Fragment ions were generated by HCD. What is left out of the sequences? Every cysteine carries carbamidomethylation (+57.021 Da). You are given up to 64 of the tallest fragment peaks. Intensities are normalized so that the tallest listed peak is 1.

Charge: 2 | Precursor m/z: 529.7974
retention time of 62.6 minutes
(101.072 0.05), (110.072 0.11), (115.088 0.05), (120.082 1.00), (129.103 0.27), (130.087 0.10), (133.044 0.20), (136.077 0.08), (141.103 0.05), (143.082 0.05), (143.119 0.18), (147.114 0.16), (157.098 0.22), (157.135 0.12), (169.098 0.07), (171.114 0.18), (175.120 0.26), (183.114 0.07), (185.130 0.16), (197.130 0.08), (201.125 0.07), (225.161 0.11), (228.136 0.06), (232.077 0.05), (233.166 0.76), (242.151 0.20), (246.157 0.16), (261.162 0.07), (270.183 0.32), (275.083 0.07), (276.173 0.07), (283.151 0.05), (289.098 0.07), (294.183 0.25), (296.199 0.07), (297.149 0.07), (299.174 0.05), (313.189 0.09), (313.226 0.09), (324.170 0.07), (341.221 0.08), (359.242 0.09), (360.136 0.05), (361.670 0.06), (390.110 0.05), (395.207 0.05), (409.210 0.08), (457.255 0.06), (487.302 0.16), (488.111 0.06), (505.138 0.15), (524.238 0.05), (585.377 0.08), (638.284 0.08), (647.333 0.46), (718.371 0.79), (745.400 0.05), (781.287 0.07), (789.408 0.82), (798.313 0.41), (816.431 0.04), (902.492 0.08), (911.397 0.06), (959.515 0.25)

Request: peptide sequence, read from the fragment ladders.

Precursor m/z = 529.7974, charge = 2+, neutral mass = 1057.580 Da.

y series from the C-terminal end, starting value H2O + H+ (19.018):
y1 175.120: +156.102 = R
y2 246.157: +71.037 = A
y3 359.242: +113.085 = L/I
y4 487.302: +128.060 = Q
y5 647.333: +160.031 = C(+57.02)
y6 718.371: +71.038 = A
y7 789.408: +71.037 = A
y8 902.492: +113.084 = L/I
y9 959.515: +57.023 = G
Intact peptide (MH+) less the final y ion: 99.07 = V

b series, read from the N-terminus, beginning at a proton (1.007):
b(n) 157.098: +156.091 = possibly R, or G + V (order not shown)
b(n) 270.183: +113.085 = L/I
b(n) 341.221: +71.038 = A

Matched peptide: VGLAACQIAR. Calculated mass: 1057.570 Da. Telling L from I takes more than these masses.

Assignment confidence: 99%
Explained peaks:
Q immonium	101.072
a2	129.103
C(cam) immonium	133.044
b2	157.098
y1	175.120
int(GLA)	242.151
y2	246.157
b3	270.183
int(QIA)	313.189
a4	313.226
y5^2+	324.170
b4	341.221
y3	359.242
int(ACQ)	360.136
y7^2+	395.207
y4	487.302
y5	647.333
y6	718.371
y7	789.408
y8	902.492
y9	959.515